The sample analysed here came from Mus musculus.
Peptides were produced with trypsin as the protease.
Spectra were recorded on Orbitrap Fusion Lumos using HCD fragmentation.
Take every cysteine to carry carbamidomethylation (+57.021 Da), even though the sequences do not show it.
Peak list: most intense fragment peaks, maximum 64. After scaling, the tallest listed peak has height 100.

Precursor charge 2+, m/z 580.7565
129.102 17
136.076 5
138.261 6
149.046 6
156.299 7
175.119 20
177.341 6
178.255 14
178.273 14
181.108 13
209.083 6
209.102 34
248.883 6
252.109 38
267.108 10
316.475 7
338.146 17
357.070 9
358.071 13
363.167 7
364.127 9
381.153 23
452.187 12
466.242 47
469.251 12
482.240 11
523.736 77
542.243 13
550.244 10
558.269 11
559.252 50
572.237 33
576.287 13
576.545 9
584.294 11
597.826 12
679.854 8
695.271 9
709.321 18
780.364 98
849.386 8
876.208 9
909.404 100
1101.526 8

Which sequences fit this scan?
[Carbamyl]-AHEAQDAGYR (good)

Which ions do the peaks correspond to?
- y8, 909.404
- y7, 780.364
- y9^2, 523.736
- y4, 466.242
- b2, 252.109
- precursor-NH3^2, 572.237
- b3, 381.153
- y1, 175.119
- y6, 709.321
- internal HEA, 338.146
- b4, 452.187
- internal HE, 267.108
- b6, 695.271
- immonium Y, 136.076

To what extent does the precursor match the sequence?
Referenced to the computed m/z of 580.7576, the error is -1.9 ppm.

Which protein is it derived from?
Protein phosphatase 3 catalytic subunit alpha (Ppp3ca, P63328), residues 280 to 289; number of other genes with the same peptide: 2.

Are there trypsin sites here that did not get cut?
Zero.

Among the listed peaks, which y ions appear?
y1, y4, y6, y7, y8 and y9.